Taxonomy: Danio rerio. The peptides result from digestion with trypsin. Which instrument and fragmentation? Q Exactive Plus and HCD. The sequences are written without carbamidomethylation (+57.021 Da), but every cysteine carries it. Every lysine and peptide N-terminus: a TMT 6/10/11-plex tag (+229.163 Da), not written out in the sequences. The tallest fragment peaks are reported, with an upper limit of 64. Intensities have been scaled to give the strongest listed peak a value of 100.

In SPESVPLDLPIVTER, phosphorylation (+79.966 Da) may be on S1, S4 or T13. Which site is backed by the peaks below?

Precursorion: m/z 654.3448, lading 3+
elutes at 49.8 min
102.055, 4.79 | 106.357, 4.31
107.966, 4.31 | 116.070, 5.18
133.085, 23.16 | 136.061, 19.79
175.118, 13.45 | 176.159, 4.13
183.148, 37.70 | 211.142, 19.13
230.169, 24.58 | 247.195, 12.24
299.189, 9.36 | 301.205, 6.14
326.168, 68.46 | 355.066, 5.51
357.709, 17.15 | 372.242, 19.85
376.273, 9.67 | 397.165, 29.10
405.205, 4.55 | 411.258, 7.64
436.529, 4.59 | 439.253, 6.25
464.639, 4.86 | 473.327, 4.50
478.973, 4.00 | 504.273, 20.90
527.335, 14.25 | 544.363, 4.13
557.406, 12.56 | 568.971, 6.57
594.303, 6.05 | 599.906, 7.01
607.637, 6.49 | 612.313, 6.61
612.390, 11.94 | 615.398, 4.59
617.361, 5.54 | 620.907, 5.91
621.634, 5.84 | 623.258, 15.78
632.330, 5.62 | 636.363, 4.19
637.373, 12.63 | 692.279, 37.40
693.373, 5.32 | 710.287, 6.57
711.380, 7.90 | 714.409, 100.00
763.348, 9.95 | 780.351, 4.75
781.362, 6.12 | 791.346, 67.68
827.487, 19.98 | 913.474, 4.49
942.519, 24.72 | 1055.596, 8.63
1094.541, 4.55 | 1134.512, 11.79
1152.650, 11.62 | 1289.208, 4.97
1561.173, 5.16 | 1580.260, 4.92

There is a fit between b1 at 397.165 and b3 at 623.258 and S1, and none between b1 at 397.165 and b3 at 623.258 and S4. The modification must be on S1, not on T13, to fit b1 at 397.165, y6 at 714.409 and y8 at 942.519. site: S1 | peptide: S(+79.97)PESVPLDLPIVTER.

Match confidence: 99%
Fragment annotation: y1 = 175.118, y3 = 405.205, y4 = 504.273, y5 = 617.361, y6 = 714.409, y6^2+ = 357.709, y7 = 827.487, y8 = 942.519, y9 = 1055.596, y10 = 1152.650, b1 = 397.165, b3 = 623.258, b4 = 710.287, b8 = 1134.512, b4-H3PO4 = 612.313, b4-H2O = 692.279, b5-H3PO4 = 711.380, b5-H2O = 791.346, int. PL-CO = 183.148, int. PL = 211.142, int. PLD = 326.168, int. PIVT = 411.258, int. PLDL = 439.253, Imm-E = 102.055, cleaved tag = 230.169